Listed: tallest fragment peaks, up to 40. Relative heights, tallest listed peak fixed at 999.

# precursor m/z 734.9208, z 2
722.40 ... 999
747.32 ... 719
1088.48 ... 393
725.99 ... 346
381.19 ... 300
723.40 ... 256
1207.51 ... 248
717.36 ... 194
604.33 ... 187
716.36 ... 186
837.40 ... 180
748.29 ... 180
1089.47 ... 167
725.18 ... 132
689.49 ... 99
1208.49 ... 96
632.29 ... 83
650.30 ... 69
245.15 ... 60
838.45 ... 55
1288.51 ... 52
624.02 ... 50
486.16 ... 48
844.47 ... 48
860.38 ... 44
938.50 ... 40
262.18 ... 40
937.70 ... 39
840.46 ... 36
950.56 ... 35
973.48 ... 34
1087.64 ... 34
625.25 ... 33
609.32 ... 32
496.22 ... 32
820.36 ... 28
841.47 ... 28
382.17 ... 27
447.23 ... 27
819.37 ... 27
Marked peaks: 722.40 y6+ | 747.32 b6+ | 1088.48 b9+ | 725.99 parent-H2O++ | 381.19 y3+ | 723.40 y6+ M+1 | 1207.51 y10+ | 604.33 a5+ or y10++ | 837.40 y7+ | 748.29 b6+ M+1 | 1089.47 b9+ M+1 | 1208.49 y10+ M+1 | 632.29 b5+ | 245.15 b2-NH3+ | 838.45 y7+ M+1 | 1288.51 b11+ | 860.38 b7+ | 262.18 b2+ | 950.56 y8+ | 973.48 b8+ | 609.32 y5+ | 496.22 y4+ | 820.36 y7-NH3+ | 382.17 y3+ M+1 | 819.37 y7-H2O+
Candidate: VR(+6)PC(cam)IDLIDSLR(+6) (99%)
Explained intensity: 81% | Measured neutral mass: 1467.827 Da

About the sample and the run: Sample organism: Homo sapiens. Conditions of this sample: strain: 293T; material: cell lysate; extract: streptavidin affinity purification. Proteins were subjected to digestion with trypsin. What were the spectra measured on? LTQ Orbitrap Velos. Expect fragment mass errors of up to 0.5 m/z.